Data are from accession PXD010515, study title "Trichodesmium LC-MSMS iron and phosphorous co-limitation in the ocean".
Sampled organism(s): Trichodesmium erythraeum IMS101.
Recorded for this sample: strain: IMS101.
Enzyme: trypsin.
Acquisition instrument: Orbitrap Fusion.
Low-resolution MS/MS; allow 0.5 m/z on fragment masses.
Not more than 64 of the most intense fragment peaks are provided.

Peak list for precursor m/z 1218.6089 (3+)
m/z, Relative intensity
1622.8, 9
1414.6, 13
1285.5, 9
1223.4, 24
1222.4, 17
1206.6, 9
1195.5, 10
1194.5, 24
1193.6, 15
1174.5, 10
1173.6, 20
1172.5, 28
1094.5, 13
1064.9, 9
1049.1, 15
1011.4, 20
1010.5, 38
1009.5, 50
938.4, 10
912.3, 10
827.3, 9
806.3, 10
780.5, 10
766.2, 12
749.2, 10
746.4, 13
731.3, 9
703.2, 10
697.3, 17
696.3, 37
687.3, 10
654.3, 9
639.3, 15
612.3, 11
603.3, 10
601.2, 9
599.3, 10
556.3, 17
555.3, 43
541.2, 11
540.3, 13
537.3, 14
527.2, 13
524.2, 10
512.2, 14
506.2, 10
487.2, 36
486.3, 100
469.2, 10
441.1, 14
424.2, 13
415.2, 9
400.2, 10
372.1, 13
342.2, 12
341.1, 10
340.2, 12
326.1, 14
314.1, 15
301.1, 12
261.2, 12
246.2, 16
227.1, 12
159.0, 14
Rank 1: KPESIPIDDVVWNQEDNFIEIYPSEPIPAGNK
Probability: 90%
Also possible: nothing close
PTMs: none
Chemical formula: C166H249N39O54
Calculated mass: 3652.7937 Da
Error: +3.1 ppm
Bonds covered: 10 of 31
Source protein: DUF2808 domain-containing protein (Tery_4706, Q10VQ5)
Residues: 136-167
Protein's organism: Trichodesmium erythraeum
Observed mass: 3652.805 Da
Annotated peaks: immonium W (159.0), y_2 (261.2), y_3-NH3 (301.1), y_4-NH3 (372.1), b_4-H2O (424.2), y_5-NH3 (469.2), y_5 (486.3), y_5 iso1 (487.2), a_5 (527.2), b_5-H2O (537.3), b_5 (555.3), b_5 iso1 (556.3), y_6 (599.3), y_7 (696.3), y_7 iso1 (697.3), y_10 (1009.5), y_10 iso1 (1010.5), b_10 (1094.5), y_11 (1172.5), y_11 iso1 (1173.6), b_11 (1193.6), y_13 (1414.6)